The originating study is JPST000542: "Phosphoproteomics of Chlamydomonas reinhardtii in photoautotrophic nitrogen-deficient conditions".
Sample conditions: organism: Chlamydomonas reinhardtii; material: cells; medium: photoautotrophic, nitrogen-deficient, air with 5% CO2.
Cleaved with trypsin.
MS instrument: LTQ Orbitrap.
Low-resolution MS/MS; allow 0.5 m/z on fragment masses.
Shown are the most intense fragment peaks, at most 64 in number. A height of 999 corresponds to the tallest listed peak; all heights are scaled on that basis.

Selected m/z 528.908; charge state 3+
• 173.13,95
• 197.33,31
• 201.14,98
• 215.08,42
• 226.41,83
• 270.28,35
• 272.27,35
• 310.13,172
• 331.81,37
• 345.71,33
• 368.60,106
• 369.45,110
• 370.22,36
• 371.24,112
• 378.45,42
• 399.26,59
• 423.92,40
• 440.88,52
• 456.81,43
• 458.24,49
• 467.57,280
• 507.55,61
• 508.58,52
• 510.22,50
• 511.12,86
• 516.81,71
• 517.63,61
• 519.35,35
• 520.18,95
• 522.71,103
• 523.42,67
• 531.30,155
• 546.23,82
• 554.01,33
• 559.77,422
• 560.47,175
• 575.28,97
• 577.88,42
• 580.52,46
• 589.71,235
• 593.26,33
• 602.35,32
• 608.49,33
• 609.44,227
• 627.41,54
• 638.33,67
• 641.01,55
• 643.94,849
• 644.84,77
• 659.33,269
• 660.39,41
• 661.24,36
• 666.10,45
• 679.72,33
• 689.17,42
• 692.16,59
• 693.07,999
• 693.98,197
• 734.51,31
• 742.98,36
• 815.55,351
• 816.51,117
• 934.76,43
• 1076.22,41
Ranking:
1. SLS(ph)VGQPM(ox)HIEYK (98%)
Share of listed intensity explained: 45%; Cleavages seen: 5 of 12
Marked peaks: 693.07 [y11++]; 643.94 [y11-H3PO4++]; 559.77 [y9++]; 589.71 [b11-H3PO4++]; 609.44 [y10++]; 310.13 [y2]; 531.30 [y8++]; 369.45 [b4-H3PO4]; 201.14 [b2]; 270.28 [b3-H3PO4]